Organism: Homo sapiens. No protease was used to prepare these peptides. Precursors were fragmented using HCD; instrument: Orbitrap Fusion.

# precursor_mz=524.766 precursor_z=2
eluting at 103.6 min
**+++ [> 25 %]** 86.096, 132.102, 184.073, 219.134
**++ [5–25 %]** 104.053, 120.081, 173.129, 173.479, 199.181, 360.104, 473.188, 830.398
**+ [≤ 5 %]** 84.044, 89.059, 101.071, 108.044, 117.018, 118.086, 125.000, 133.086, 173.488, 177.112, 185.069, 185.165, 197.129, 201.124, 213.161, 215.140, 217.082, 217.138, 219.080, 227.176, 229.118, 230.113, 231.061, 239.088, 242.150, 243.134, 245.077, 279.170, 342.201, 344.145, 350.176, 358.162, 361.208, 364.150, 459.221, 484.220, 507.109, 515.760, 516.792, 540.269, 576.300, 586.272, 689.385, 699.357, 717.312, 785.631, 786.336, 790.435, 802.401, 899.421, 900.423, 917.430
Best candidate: IDEEVLMSL
Posterior probability: 45%
Competing matches: LLDDELMSL [40%]
More than one sequence is compatible with the scan.
Measured neutral mass: 1047.517 Da
Fragment ions (top candidate): [(132.10, "y1"), (219.13, "y2"), (350.18, "y3"), (229.12, "b2"), (358.16, "b3"), (586.27, "b5"), (699.36, "b6"), (830.40, "b7"), (917.43, "b8"), (802.40, "y7-H2O"), (899.42, "b8-H2O"), (201.12, "a2"), (515.76, "prec-H2O^2"), (185.17, "int VL-CO"), (213.16, "int VL"), (217.08, "int DE-CO"), (219.08, "int MS"), (245.08, "int DE"), (342.20, "int EVL"), (473.19, "int DEEV"), (84.04, "imm(E-H2O)"), (86.10, "imm(L/I)"), (104.05, "imm(M)")]